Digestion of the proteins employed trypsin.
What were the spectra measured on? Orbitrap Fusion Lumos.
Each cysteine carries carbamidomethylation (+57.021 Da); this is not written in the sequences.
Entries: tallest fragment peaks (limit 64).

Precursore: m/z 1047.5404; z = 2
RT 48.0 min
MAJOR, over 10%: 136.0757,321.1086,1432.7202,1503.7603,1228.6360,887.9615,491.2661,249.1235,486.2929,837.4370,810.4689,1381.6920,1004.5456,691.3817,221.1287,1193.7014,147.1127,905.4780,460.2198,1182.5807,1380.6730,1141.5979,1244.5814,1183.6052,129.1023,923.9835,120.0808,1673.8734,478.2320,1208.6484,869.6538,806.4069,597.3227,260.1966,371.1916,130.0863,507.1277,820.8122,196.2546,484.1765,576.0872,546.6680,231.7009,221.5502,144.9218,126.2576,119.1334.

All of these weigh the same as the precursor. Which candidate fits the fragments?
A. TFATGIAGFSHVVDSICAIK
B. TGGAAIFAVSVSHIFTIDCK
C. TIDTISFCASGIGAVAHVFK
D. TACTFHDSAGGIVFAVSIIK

Option A.

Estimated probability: 0.99
Peaks accounted for: 1432.7202 -> y13, 1503.7603 -> y14, 1228.6360 -> y11, 887.9615 -> y17^2+, 491.2661 -> y4, 249.1235 -> b2, 837.4370 -> y16^2+, 1004.5456 -> y9, 691.3817 -> y6, 221.1287 -> a2, 147.1127 -> y1, 905.4780 -> y8, 460.2198 -> b5-H2O, 1141.5979 -> y10, 129.1023 -> y1-H2O, 120.0808 -> imm. F, 1673.8734 -> y16, 478.2320 -> b5, 806.4069 -> y7, 260.1966 -> y2, 130.0863 -> y1-NH3